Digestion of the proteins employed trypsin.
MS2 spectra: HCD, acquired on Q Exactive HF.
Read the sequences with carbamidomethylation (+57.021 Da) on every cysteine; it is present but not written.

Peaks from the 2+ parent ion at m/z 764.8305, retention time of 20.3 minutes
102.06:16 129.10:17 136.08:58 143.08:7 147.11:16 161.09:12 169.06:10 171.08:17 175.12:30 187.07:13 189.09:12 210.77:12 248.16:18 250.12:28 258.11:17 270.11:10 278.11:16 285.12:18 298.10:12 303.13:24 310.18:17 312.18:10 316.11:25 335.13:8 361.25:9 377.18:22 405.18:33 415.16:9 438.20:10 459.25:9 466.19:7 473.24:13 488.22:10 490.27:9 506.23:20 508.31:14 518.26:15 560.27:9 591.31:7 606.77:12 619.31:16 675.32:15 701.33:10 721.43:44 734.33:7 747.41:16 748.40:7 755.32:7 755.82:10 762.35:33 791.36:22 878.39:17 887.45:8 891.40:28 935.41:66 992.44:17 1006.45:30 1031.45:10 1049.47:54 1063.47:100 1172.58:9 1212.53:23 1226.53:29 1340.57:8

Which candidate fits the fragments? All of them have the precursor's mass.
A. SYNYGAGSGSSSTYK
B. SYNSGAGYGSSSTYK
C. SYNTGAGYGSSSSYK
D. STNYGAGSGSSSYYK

D, i.e. STNYGAGSGSSSYYK.

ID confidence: almost certain, 99%
Explained peaks: y1-H2O 129.10, imm. Y 136.08, y1 147.11, a2 161.09, b2-H2O 171.08, b2 189.09, int(NY-CO) 250.12, int(NY) 278.11, b3-H2O 285.12, b3 303.13, y2 310.18, int(NYG) 335.13, a4 438.20, b4 466.19, y3 473.24, y4 560.27, y6 734.33, y7 791.36, y8 878.39, y9 935.41, y10 1006.45, y11 1063.47, y12 1226.53, y13 1340.57